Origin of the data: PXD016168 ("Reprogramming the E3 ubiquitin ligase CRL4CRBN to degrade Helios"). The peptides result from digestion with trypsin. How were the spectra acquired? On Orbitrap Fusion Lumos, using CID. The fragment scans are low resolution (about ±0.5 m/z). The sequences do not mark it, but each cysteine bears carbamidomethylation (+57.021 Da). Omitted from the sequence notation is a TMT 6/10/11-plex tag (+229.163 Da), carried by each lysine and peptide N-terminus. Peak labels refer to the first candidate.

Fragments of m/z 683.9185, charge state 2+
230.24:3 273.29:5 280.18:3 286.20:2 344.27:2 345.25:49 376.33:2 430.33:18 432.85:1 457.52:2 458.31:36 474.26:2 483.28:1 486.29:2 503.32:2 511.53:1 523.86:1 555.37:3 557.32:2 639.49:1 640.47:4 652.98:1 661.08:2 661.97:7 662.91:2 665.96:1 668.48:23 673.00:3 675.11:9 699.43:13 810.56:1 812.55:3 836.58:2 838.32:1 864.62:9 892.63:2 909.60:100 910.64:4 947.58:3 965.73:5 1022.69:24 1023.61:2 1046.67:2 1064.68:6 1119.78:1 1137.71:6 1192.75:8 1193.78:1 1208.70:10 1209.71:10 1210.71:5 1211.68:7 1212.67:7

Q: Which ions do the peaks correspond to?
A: y4 at 503.32, y6 +PV at 699.43, y7 +L at 812.55, y8 +P at 909.60, y9 +I at 1022.69, b1 +D at 345.25, b2 +I at 458.31, b3 +P at 555.37, b4 +L at 668.48, b6 +PV at 864.62, b7 +T at 965.73, b8 +V at 1064.68, b9 +Q at 1192.75, b7-H2O at 947.58, b8-H2O at 1046.67, a2 at 430.33, a4 at 640.47, a6 at 836.58, prec-H2O^2+ at 675.11, y8 iso1 at 910.64, y9 iso1 at 1023.61, b9 iso1 at 1193.78

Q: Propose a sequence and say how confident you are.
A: DIPLPVTVQR
Est. probability: 0.99